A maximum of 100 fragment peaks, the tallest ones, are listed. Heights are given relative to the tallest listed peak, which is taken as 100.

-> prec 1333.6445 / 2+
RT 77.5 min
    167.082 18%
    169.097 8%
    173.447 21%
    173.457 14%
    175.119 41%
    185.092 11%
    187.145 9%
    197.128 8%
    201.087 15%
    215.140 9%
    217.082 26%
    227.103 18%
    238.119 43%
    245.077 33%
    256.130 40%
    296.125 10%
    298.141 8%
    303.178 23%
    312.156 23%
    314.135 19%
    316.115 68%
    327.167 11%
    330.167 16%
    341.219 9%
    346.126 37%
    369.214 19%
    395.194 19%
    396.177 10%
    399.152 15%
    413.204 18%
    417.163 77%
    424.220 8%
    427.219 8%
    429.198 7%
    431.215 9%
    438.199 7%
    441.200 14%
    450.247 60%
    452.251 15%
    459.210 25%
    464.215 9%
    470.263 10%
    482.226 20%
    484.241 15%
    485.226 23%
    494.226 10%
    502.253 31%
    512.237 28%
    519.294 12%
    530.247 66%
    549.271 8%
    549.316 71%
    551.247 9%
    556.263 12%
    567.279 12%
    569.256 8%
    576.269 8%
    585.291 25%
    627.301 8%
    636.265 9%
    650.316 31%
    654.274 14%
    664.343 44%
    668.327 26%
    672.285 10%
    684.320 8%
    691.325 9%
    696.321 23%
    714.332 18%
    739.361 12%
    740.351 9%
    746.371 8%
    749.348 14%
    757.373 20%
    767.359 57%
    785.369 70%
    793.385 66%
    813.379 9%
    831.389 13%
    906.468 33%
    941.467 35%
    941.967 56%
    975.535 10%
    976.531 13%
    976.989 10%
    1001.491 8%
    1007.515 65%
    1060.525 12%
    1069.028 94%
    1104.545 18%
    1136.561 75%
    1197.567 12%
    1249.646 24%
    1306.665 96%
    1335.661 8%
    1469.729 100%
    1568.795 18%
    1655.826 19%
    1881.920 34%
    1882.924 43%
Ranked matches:
#1 LTDEAP(ox)AAPESVYGLETIEDVFQR (70%)
#2 none of these (30%)
Assignments: 169.097 -> int(AP), 175.119 -> y1, 185.092 -> int(AP(ox)), 187.145 -> a2, 197.128 -> b2-H2O, 201.087 -> int(EA), 215.140 -> b2, 217.082 -> int(TD), 227.103 -> int(PE), 245.077 -> int(DE), 256.130 -> int(AP(ox)A), 296.125 -> int(EAP(ox)-H2O), 298.141 -> int(APE), 303.178 -> y2, 312.156 -> b3-H2O, 314.135 -> int(EAP(ox)), 316.115 -> int(DEA), 327.167 -> int(AP(ox)AA), 330.167 -> b3, 346.126 -> int(TDE), 413.204 -> int(PESV), 417.163 -> int(TDEA), 431.215 -> a4, 441.200 -> b4-H2O, 450.247 -> y3, 459.210 -> b4, 482.226 -> int(P(ox)AAPE), 502.253 -> a5, 512.237 -> b5-H2O, 530.247 -> b5, 549.316 -> y4, 569.256 -> int(P(ox)AAPES), 576.269 -> int(PESVY), 664.343 -> y5, 696.321 -> b7-H2O, 714.332 -> b7, 757.373 -> a8, 767.359 -> b8-H2O, 785.369 -> b8, 793.385 -> y6, 906.468 -> y7, 941.467 -> y16^2, 941.967 -> y16^2 iso1, 976.989 -> y17^2, 1007.515 -> y8, 1069.028 -> y19^2, 1104.545 -> y20^2, 1136.561 -> y9, 1197.567 -> b12, 1249.646 -> y10, 1306.665 -> y11, 1469.729 -> y12, 1568.795 -> y13, 1655.826 -> y14, 1881.920 -> y16, 1882.924 -> y16 iso1

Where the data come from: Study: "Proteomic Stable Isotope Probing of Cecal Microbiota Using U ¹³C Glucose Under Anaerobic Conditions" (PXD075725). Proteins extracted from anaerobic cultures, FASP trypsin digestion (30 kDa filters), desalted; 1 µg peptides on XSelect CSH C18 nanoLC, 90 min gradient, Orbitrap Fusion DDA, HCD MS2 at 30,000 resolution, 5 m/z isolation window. Sample conditions: organism: mouse cecal microbiota; treatment: 100% U-13C glucose labelling; medium: deoxygenated M9 medium with 0.3 g/L sodium thioglycolate; setting: anaerobic incubation. Proteolysis: trypsin. Instrument: Orbitrap Fusion Lumos, HCD.